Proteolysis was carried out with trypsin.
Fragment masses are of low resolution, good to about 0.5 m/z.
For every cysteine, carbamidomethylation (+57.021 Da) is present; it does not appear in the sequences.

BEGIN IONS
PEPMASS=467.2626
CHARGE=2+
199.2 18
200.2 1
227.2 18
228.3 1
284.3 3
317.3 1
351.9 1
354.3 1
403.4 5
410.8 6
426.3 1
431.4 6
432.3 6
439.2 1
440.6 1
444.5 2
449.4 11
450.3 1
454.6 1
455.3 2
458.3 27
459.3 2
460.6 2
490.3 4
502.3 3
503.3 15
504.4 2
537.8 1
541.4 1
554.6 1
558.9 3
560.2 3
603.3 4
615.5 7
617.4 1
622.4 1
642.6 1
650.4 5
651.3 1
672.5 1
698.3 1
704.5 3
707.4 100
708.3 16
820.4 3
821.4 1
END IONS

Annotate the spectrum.
- 503.3: y5
- 650.4: y6
- 707.4: y7
- 820.4: y8
- 410.8: y8^2
- 227.2: b2
- 284.3: b3
- 431.4: b4
- 502.3: b5
- 199.2: a2
- 403.4: a4
- 458.3: precursor-H2O^2
- 504.4: y5+i
- 651.3: y6+i
- 708.3: y7+i
- 821.4: y8+i

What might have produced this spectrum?
1. ILGFADAAR | firm, 99%

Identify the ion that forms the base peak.
The peak at m/z 707.4 is y7: the last 7 residues (GFADAAR), charge 1+.